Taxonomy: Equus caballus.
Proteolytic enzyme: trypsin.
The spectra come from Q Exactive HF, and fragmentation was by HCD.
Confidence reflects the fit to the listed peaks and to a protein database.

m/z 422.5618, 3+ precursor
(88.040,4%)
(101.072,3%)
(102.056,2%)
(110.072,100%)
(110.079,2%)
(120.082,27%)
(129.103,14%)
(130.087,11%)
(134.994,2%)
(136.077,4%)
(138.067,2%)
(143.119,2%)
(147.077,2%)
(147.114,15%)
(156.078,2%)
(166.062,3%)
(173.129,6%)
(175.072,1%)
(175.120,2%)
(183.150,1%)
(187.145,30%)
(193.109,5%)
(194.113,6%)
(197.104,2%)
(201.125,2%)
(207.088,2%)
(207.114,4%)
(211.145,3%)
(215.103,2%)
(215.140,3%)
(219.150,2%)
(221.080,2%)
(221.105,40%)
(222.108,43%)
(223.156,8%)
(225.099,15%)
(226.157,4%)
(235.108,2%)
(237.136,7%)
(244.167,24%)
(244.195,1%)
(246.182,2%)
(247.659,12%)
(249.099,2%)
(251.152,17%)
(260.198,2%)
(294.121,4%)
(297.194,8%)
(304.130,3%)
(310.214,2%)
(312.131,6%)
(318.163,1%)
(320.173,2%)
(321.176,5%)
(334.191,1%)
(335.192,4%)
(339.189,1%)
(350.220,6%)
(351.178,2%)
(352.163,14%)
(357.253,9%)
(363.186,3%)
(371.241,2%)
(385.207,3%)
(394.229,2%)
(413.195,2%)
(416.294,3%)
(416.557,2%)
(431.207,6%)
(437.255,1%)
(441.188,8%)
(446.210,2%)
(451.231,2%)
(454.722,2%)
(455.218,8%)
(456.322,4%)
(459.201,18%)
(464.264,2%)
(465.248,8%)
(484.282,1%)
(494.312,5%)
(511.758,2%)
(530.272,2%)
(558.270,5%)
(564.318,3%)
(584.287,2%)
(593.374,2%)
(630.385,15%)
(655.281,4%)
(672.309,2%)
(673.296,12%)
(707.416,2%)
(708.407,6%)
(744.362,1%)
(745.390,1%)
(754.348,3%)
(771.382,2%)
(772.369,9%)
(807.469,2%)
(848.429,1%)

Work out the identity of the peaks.
147.11: y1
244.17: y2
357.25: y3
494.31: y4
247.66: y4 2+
593.37: y5
297.19: y5 2+
708.41: y6
807.47: y7
225.10: b2
312.13: b3
459.20: b4
558.27: b5
673.30: b6
772.37: b7
455.22: b8 2+
511.76: b9 2+
129.10: y1-H2O
130.09: y1-NH3
226.16: y2-H2O
207.09: b2-H2O
294.12: b3-H2O
441.19: b4-H2O
655.28: b6-H2O
754.35: b7-H2O
446.21: b8-H2O 2+
197.10: a2
431.21: a4
530.27: a5
416.56: parent-H2O 3+
147.08: internal SS-CO
175.07: internal SS
183.15: internal LP-CO
207.11: internal SF-CO
211.15: internal LP
215.10: internal VN(deam)
223.16: internal HL-CO
235.11: internal SF
237.14: internal VH
251.15: internal HL
350.22: internal VHL
352.16: internal N(deam)VH
451.23: internal VN(deam)VH
465.25: internal N(deam)VHL
110.07: immonium H
120.08: immonium F

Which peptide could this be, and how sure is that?
HSSFVN(deam)VHLPK
How sure: 99%

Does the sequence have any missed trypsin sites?
Count: 0.